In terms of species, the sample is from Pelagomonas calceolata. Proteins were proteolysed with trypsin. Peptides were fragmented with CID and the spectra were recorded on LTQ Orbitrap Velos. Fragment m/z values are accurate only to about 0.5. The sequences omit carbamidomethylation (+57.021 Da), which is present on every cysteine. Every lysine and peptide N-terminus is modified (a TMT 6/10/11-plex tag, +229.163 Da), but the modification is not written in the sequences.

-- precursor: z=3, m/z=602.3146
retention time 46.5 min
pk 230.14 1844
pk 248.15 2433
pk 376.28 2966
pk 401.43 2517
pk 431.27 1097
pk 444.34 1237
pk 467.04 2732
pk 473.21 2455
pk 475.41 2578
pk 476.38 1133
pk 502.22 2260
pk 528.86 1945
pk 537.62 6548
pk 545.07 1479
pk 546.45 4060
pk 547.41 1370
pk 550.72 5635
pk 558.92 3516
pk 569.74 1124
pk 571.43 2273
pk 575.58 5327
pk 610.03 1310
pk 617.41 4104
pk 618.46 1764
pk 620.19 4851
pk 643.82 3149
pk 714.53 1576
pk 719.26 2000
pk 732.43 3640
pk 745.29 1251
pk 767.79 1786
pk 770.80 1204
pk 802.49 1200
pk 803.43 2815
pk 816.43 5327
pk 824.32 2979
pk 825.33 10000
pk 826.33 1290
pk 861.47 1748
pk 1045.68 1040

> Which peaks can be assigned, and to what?
y(3) (444.34), y(7) (802.49), y(9)^2+ (473.21), y(10)^2+ (537.62), y(15)^2+ (745.29), b(5) (617.41), b(6) (732.43), b(7) (861.47), b(8)^2+ (467.04), b(4) or b(9)^2+ (502.22), y(6)-NH3 or b(6)-H2O (714.53)

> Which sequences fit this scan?
SAGGDDEAAAISSLRR, probability 99%

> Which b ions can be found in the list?
b5, b6, b7 and b8.

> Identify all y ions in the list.
y3, y7, y9, y10 and y15.